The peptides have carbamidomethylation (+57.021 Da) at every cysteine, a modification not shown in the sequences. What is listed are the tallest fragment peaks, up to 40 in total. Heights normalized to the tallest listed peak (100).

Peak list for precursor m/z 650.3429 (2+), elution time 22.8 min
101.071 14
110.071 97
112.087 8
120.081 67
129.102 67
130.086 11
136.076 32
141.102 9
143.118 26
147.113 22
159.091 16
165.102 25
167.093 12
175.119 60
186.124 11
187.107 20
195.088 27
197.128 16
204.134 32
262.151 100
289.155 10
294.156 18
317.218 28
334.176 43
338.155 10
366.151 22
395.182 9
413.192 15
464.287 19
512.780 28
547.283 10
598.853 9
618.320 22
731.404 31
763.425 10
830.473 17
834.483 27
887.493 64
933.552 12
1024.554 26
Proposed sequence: FQHGVIAAVDSR [0.99]
PTMs: none
Molecular formula: C57H90N18O17
Theoretical neutral mass: 1298.6731 Da
Precursor error: -1.5 ppm
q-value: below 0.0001
Neutral mass: 1298.671 Da
Peak assignments: 101.07 = imm Q, 110.07 = imm H, 112.09 = imm R-NH3, 120.08 = imm F, 167.09 = internal HG-CO, 175.12 = y(1), 195.09 = internal HG, 262.15 = y(2), 294.16 = internal HGV, 395.18 = b(3)-H2O, 413.19 = b(3), 512.78 = y(10)²⁺, 547.28 = y(5), 618.32 = y(6), 731.40 = y(7), 830.47 = y(8), 887.49 = y(9), 1024.55 = y(10)

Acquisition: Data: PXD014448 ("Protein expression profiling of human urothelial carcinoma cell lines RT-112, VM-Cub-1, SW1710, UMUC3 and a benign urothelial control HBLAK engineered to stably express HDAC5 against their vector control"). Sample species: Homo sapiens. The sample: strain: SW1710; material: cultured cells; genotype: HDAC5 overexpression (lentiviral); health: urothelial carcinoma; medium: DMEM GlutaMAX with 10% fetal calf serum. Proteins were subjected to digestion with trypsin. Instrument: Q Exactive; fragmentation: HCD.